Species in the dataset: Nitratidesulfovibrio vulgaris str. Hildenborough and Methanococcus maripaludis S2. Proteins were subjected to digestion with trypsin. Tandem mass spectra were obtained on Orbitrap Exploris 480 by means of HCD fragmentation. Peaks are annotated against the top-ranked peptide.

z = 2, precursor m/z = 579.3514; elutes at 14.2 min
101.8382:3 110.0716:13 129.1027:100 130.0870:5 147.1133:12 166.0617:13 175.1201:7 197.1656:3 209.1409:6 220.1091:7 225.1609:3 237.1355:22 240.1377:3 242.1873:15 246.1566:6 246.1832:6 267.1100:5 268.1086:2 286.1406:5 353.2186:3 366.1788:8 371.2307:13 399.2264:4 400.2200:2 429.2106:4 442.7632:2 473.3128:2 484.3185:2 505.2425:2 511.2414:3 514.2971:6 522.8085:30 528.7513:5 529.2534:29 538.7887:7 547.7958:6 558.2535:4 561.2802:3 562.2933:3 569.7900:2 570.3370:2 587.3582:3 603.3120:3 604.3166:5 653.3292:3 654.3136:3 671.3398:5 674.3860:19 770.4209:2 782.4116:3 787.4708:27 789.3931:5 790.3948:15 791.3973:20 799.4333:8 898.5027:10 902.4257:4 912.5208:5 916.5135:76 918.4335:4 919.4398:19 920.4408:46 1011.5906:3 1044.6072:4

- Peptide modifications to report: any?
  None to report.

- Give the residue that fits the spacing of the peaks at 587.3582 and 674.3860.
  They sit 87.0278 apart, and that matches serine (S) (residue mass 87.0320).

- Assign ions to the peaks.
  y1-H2O	129.1027
y1-NH3	130.0870
y1	147.1133
b2-NH3	225.1609
b2	242.1873
y2	246.1832
b3-H2O	353.2186
b3	371.2307
b7++	400.2200
LSNN internal	429.2106
y4	473.3128
b4	484.3185
y9-NH3++	514.2971
y9++	522.8085
y5	587.3582
y6	674.3860
b7-NH3	782.4116
y7	787.4708
b7	799.4333
y8-H2O	898.5027
b8	912.5208
y8	916.5135
b9	1011.5906
y9	1044.6072

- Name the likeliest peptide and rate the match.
  LKELSNNIVK (confidence 0.99)
Likely co-fragmented peptide: VHEWVEEAR, 2+, precursor 577.79. Ions: y1 175.1201, b2 237.1355, y2 246.1566, b3 366.1788, y5 603.3120, y6 789.3931, y7 918.4335